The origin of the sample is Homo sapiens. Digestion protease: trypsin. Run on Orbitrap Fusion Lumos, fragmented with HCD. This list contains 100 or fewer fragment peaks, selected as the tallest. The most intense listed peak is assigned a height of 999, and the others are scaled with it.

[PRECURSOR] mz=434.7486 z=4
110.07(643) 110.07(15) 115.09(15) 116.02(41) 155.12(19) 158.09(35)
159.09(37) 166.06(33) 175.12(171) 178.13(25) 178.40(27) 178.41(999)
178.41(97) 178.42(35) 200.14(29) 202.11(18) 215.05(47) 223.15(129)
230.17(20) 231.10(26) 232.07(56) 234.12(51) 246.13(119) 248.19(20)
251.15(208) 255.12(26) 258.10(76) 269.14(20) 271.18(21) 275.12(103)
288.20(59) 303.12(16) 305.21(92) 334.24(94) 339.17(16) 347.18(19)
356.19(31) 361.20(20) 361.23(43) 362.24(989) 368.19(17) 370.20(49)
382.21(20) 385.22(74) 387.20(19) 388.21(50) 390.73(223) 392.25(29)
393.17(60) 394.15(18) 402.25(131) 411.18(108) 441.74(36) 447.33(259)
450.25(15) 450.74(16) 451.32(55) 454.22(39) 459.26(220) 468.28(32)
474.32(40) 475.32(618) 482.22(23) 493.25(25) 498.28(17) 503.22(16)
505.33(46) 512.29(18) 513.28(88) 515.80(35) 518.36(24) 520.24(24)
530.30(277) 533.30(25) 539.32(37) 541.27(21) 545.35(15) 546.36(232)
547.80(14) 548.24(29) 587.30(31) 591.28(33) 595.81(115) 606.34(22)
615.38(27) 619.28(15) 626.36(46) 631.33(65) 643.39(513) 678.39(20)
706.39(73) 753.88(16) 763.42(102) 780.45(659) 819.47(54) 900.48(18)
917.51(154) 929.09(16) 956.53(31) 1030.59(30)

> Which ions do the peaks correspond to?
175.12 -> y1, 288.20 -> y2, 402.25 -> y3, 530.30 -> y4, 643.39 -> y5, 780.45 -> y6, 390.73 -> y6^2+, 917.51 -> y7, 459.26 -> y7^2+, 1030.59 -> y8, 515.80 -> y8^2+, 595.81 -> y9^2+, 631.33 -> y10^2+, 362.24 -> b1, 475.32 -> b2, 546.36 -> b3, 706.39 -> b4, 819.47 -> b5, 956.53 -> b6, 158.09 -> y1-NH3, 271.18 -> y2-NH3, 385.22 -> y3-NH3, 512.29 -> y4-H2O, 513.28 -> y4-NH3, 626.36 -> y5-NH3, 763.42 -> y6-NH3, 382.21 -> y6-NH3^2+, 900.48 -> y7-NH3, 450.74 -> y7-NH3^2+, 587.30 -> y9-NH3^2+, 334.24 -> a1, 447.33 -> a2, 518.36 -> a3, 678.39 -> a4, 223.15 -> LH-CO internal, 232.07 -> AC(cam) internal, 251.15 -> LH internal, 275.12 -> HH internal, 356.19 -> LQN internal, 388.21 -> LHH internal, 411.18 -> C(cam)LH internal, 482.22 -> AC(cam)LH internal, 493.25 -> HLQN internal, 548.24 -> C(cam)LHH internal, 110.07 -> H immonium, 305.21 -> tag ion

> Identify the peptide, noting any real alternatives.
- (tmtpro)-GLAC(cam)LHHLQNLR - 99%

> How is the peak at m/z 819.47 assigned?
The peak at m/z 819.47 belongs to b5, i.e. the first 5 residues (GLACL), charge 1+.